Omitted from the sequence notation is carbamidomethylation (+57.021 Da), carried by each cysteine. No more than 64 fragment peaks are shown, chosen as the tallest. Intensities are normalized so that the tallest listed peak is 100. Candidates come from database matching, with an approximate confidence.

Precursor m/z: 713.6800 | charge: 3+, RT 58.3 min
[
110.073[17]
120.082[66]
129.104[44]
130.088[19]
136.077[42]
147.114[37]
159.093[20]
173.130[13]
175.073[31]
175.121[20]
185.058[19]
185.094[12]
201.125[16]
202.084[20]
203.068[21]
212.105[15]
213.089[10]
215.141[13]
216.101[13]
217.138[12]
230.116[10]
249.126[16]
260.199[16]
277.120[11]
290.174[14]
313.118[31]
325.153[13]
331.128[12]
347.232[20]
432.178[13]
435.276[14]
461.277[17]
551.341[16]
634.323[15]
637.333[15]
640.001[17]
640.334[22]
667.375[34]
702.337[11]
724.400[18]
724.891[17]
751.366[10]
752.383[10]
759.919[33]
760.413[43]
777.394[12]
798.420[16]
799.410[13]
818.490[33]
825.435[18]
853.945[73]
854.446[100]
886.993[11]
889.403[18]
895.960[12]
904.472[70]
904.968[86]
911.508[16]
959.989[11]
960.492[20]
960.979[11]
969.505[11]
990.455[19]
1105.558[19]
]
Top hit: DSQTGMAN[+0.9840]PFRDPFINSLK
Probability correct: 0.50
Alternatives: DSQTGMANPFRDPFINSLK picked at isotope +1 (confidence 0.45)
Source protein: DET1 homolog (DET1, Q7L5Y6) | Residues: 278-296 | Taxon: Homo sapiens | Precursor neutral mass: 2138.018 Da
Fragment annotation for the leading candidate: y1 at 147.114, y2 at 260.199, y3 at 347.232, y4 at 461.277, y7 at 818.490, y11^2 at 667.375, y12^2 at 724.891, y13^2 at 760.413, y15^2 at 854.446, y16^2 at 904.968, b2 at 203.068, b3 at 331.128, b4 at 432.178, y1-H2O at 129.104, y1-NH3 at 130.088, y16-H2O^2 at 895.960, y17-H2O^2 at 959.989, y17-NH3^2 at 960.492, b2-H2O at 185.058, b3-H2O at 313.118, a2 at 175.073, internal-SL-CO at 173.130, internal-N[+0.9840]P-CO at 185.094, internal-SL at 201.125, internal-NS at 202.084, internal-QT-H2O at 212.105, internal-N[+0.9840]P at 213.089, internal-SQ at 216.101, internal-QT at 230.116, immonium F at 120.082

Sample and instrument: Sample: Homo sapiens. The digestion used trypsin. The method of fragmentation was HCD.